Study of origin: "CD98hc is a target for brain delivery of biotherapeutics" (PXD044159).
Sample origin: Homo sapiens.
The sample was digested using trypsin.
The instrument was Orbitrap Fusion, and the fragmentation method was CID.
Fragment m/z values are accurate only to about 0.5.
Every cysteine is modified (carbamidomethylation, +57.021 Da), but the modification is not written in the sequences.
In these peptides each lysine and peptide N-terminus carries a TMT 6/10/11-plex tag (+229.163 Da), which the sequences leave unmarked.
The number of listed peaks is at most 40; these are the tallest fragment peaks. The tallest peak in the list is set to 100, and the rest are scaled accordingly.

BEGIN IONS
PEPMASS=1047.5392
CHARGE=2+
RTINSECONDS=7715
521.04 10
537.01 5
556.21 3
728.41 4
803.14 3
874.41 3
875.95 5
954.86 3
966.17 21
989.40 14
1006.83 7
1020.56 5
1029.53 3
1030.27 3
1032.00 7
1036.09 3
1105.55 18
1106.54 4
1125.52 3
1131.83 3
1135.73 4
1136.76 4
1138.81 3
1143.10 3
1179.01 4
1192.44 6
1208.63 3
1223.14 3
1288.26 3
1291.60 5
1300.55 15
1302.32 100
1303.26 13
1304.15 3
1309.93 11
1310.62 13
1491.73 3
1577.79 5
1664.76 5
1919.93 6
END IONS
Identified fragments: 1105.55 y9, 1291.60 y11 +AD, 1577.79 y14 +SAQ, 1664.76 y15 +S, 874.41 b7, 989.40 b8 +D, 1491.73 b12, 1919.93 b16, 1106.54 y9 13C
Potential peptides:
1. SLSSAQADFNQLAELDR | 90%
Chemical formula: C86[13C]4H145N24[15N]O32; Calculated monoisotopic mass: 2093.0592 Da; Intensity explained: 19%; Cleavages seen: 7 of 16; Precursor neutral mass: 2093.064 Da; Specificity: one end was not made by the enzyme